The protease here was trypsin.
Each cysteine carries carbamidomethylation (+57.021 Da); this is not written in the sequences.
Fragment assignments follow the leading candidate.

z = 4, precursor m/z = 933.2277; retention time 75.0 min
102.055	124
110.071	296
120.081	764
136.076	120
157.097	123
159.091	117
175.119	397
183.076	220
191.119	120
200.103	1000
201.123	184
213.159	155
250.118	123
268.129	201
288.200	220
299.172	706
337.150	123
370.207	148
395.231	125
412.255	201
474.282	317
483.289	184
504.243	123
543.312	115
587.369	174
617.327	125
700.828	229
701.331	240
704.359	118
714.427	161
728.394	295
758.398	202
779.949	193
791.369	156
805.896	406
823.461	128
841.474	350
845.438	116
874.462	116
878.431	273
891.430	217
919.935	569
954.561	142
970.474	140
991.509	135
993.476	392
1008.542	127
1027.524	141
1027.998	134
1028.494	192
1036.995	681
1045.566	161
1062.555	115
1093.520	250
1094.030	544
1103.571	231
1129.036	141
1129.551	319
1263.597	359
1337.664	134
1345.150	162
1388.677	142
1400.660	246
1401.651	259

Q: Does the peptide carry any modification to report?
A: No.

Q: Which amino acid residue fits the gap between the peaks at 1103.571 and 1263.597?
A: The gap comes to 160.026. The residue that fits is cysteine (C) with carbamidomethylation, residue mass 160.031.

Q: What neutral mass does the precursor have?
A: Computed: 3728.882 Da. Method: (m/z − 1.00728) × 4.

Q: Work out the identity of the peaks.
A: y1+ (175.119); y2+ (288.200); y3+ (474.282); y4+ (587.369); y8+ (1103.571); y9+ (1263.597); y10+ (1400.660); y10++ (700.828); y12++ (805.896); y14++ (891.430); y15++ (919.935); y16++ (993.476); y17++ (1036.995); y18++ (1093.520); y19++ (1129.036); y23++ (1345.150); y24++ (1388.677); b2+ (200.103); b3+ (299.172); b4+ (412.255); b5+ (483.289); b8+ (728.394); b9+ (841.474); b10+ (954.561); y17-H2O++ (1027.998); y17-NH3++ (1028.494); b2-NH3+ (183.076); b4-NH3+ (395.231); b9-H2O+ (823.461); internal-IS (201.123); internal-VL (213.159); internal-PSTFA (504.243); internal-PSTFAL (617.327); imm(E) (102.055); imm(H) (110.071); imm(F) (120.081); imm(W) (159.091); y10++ isotope (701.331); y18++ isotope (1094.030); y10+ isotope (1401.651)

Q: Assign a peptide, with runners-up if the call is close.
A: AQVLATSGIISPSTFALSFGGNPLHCNCELLWLR
Probability: 0.99

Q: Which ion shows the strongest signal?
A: Peak at m/z 200.103, assigned b2+: the first 2 residues (AQ), charge 1+.

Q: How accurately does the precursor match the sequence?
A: The error is +0.3 ppm relative to the theoretical m/z of 933.2275.

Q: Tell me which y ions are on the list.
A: y1, y2, y3, y4, y8, y9, y10, y12, y14, y15, y16, y17, y18, y19, y23 and y24.